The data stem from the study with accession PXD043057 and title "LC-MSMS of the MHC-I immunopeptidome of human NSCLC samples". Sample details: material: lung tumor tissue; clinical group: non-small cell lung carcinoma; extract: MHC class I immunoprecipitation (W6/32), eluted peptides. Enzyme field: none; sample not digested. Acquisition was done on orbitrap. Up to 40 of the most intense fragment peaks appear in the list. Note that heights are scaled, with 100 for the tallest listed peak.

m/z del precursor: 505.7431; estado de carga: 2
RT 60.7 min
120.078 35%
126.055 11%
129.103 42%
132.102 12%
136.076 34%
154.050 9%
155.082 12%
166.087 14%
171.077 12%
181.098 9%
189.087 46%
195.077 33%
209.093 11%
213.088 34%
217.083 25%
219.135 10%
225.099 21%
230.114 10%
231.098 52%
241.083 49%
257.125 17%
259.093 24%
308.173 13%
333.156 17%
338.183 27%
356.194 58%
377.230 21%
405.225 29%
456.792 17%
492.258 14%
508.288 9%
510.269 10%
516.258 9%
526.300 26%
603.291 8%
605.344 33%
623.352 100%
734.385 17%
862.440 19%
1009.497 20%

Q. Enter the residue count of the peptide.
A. Length: 9 residues.

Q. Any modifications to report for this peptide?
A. None.

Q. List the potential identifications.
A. EEEPGIHSL [99%]

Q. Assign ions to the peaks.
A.
623.352 → y6
356.194 → y3
231.098 → a2
241.083 → b2-18
605.344 → y6-18
405.225 → int PGIH
338.183 → y3-18
526.300 → y5
259.093 → b2
225.099 → int HS
734.385 → y7-18
492.258 → int PGIHS
308.173 → int GIH
132.102 → y1
155.082 → int PG
219.135 → y2
508.288 → y5-18

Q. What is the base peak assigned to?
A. The identity of the m/z 623.352 peak is y6: the last 6 residues (PGIHSL), charge 1+.

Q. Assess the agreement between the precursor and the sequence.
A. The m/z calculates to 505.7431, so the error is 0.0 ppm.

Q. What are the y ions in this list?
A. y1, y2, y3, y5 and y6.